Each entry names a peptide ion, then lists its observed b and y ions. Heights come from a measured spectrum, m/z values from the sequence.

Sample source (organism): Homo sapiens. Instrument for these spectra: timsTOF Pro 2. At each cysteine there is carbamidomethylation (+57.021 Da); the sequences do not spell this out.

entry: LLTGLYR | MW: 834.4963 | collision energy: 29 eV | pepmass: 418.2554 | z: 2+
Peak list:
328.223: 26 b3
338.182: 21 y2
385.245: 29 b4
451.266: 24 y3
508.288: 32 y4
609.336: 100 y5
661.392: 27 b6
722.420: 39 y6

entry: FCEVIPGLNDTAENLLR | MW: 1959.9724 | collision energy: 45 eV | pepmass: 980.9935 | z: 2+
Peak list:
288.203: 20 y2
308.106: 30 b2
437.149: 29 b3
515.330: 11 y4
536.217: 48 b4
644.373: 12 y5
649.301: 100 b5
715.410: 8 y6
746.354: 18 b6
803.376: 16 b7
816.457: 33 y7
916.460: 16 b8
931.484: 16 y8
1030.503: 2 b9
1045.527: 12 y9
1215.633: 15 y11
1312.686: 41 y12
1425.770: 12 y13
1524.838: 19 y14
1560.700: 15 b14
1653.881: 8 y15

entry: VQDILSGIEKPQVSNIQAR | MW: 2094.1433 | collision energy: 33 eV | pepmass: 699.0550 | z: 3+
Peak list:
228.134: 45 b2
343.161: 52 b3
374.215: 20 y3
456.245: 40 b4
487.299: 66 y4
506.780: 54 y9(2+)
569.329: 56 b5
570.828: 53 y10(2+)
601.342: 42 y5
635.349: 38 y11(2+)
656.361: 28 b6
688.374: 100 y6
691.891: 49 y12(2+)
713.383: 26 b7
720.402: 31 y13(2+)
763.918: 94 y14(2+)
787.442: 34 y7
820.460: 62 y15(2+)
826.467: 23 b8
877.002: 21 y16(2+)
915.501: 7 y8
925.505: 4 b17(2+)
934.515: 54 y17(2+)
955.509: 19 b9
998.545: 43 y18(2+)
1012.553: 49 y9
1140.648: 9 y10
1269.691: 27 y11

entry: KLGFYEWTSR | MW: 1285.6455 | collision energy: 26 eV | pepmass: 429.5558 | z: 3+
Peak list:
223.642: 7 b4(2+)
299.208: 75 b3
363.199: 70 y3
446.276: 100 b4
549.278: 55 y4
609.340: 93 b5
678.321: 80 y5
738.382: 67 b6

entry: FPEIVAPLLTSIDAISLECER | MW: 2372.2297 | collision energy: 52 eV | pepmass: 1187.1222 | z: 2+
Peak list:
374.171: 65 b3
464.192: 64 y3
487.255: 100 b4
586.324: 82 b5
593.235: 73 y4
657.361: 98 b6
793.351: 91 y6
980.582: 36 b9
1081.629: 59 b10
1092.499: 21 y9
1205.583: 88 y10
1281.745: 54 b12
1292.615: 89 y11
1393.663: 24 y12
1396.772: 67 b13
1506.747: 21 y13
1580.893: 36 b15

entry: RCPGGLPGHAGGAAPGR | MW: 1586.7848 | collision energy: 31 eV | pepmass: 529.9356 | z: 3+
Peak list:
369.689: 95 b7(2+)
397.207: 58 y9(2+)
398.200: 91 b8(2+)
400.230: 81 y4
466.730: 72 b9(2+)
471.267: 24 y5
502.248: 75 b10(2+)
528.235: 27 b5
528.289: 51 y6
585.310: 38 y7
594.788: 58 b13(2+)
630.307: 37 b14(2+)
641.319: 47 b6
656.347: 100 y8
738.372: 27 b7
793.406: 40 y9
795.393: 57 b8
850.428: 30 y10
947.481: 34 y11

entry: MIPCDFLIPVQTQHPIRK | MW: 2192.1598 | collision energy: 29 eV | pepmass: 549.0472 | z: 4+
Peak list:
152.111: 6 y2(2+)
440.262: 40 y7(2+)
502.215: 39 b4
504.291: 67 y8(2+)
513.351: 52 y4
553.825: 76 y9(2+)
602.352: 93 y10(2+)
617.242: 40 b5
650.410: 95 y5
658.893: 54 y11(2+)
764.311: 34 b6
778.468: 62 y6
846.483: 73 y14(2+)
877.395: 34 b7
879.516: 100 y7
990.479: 15 b8
1007.574: 49 y8
1106.643: 13 y9
1203.696: 35 y10

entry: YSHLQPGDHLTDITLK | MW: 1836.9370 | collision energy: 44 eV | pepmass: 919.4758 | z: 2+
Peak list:
260.197: 40 y2
361.245: 41 y3
388.162: 57 b3
474.329: 79 y4
501.246: 48 b4
629.304: 91 b5
690.403: 100 y6
726.357: 70 b6
803.487: 39 y7
898.405: 35 b8
940.546: 38 y8
1035.464: 16 b9
1148.548: 12 b10
1209.647: 66 y11
1337.706: 7 y12
1364.623: 47 b12

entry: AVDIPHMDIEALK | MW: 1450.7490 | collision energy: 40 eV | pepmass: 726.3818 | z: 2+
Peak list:
260.197: 53 y2
286.140: 59 b3
331.234: 19 y3
399.224: 47 b4
460.277: 41 y4
496.277: 15 b5
573.361: 12 y5
633.336: 31 b6
688.388: 8 y6
764.376: 32 b7
819.428: 21 y7
879.403: 24 b8
956.487: 26 y8
992.487: 20 b9
1053.540: 100 y9
1121.530: 7 b10
1166.624: 16 y10
1192.567: 50 b11
1281.651: 30 y11